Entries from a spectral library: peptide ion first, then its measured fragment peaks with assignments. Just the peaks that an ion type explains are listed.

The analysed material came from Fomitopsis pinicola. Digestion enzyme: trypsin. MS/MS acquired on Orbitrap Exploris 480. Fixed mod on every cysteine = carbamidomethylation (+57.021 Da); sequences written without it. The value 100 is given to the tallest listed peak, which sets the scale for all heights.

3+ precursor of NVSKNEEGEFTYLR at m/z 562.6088
120.081  72% [immonium F]
136.076  41% [immonium Y]
175.119  42% [y1]
186.124  100% [a2]
214.119  18% [b2]
288.206  16% [y2]
451.266  19% [y3]
552.316  42% [y4]
699.381  55% [y5]
885.455  39% [y7]
Probability: 0.99

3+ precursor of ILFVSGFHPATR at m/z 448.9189
120.081  100% [immonium F]
175.119  20% [y1]
187.109  13% [internal VS]
199.181  61% [a2]
219.150  46% [internal FV-CO]
227.176  23% [b2]
233.165  14% [internal LF-CO]
247.145  12% [internal FV]
261.160  13% [internal LF]
291.165  11% [y5++]
429.188  11% [internal SGFH]
436.722  42% [y8++]
444.256  59% [y4]
486.258  17% [y9++]
559.794  11% [y10++]
581.317  17% [y5]
785.405  13% [y7]
872.433  80% [y8]
971.513  13% [y9]
Probability: 0.99